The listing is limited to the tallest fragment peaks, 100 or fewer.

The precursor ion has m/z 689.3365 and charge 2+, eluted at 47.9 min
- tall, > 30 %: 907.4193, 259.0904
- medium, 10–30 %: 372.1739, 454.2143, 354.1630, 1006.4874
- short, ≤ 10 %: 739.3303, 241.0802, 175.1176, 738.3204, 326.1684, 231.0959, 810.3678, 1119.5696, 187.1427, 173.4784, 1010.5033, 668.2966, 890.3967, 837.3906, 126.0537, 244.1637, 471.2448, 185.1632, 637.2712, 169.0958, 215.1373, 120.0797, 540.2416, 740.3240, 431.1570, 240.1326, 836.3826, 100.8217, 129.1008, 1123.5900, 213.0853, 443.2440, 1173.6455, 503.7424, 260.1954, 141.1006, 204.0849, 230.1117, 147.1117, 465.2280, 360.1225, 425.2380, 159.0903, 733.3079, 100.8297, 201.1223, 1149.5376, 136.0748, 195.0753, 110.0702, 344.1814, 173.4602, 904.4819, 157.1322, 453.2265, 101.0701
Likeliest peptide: EEIVPAAQSYDR [secure]
Modifications: none; Elemental formula: C59H92N16O22; Theoretical neutral mass: 1376.6572 Da; Mass error: +0.9 ppm; Intensity explained: 77%; Bond coverage: 8 of 11; Protein match: Medium-chain specific acyl-CoA dehydrogenase, mitochondrial (ROHU_033203, A0A498LBY9); Order not fixed by the main ion series: S9-D11
Matched peaks: 101.0701 is imm(Q), 136.0748 is imm(Y), 141.1006 is int. PA-28, 169.0958 is int. PA, 175.1176 is y1, 231.0959 is a2, 240.1326 is int. PAA, 241.0802 is b2-18, 259.0904 is b2, 344.1814 is a3, 354.1630 is b3-18, 372.1739 is b3, 443.2440 is a4, 453.2265 is b4-18, 454.2143 is y8^2, 471.2448 is b4, 503.7424 is y9^2, 540.2416 is y4, 668.2966 is y5, 739.3303 is y6, 810.3678 is y7, 890.3967 is y8-17, 907.4193 is y8, 1006.4874 is y9, 1119.5696 is y10

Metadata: The sample originates from Labeo rohita. Sample conditions: material: intestine tissue; treatment: vehicle (PBS injection); time: 48 hours post infection. For digestion, trypsin was used. Tandem mass spectra were obtained on Orbitrap Fusion by means of HCD fragmentation.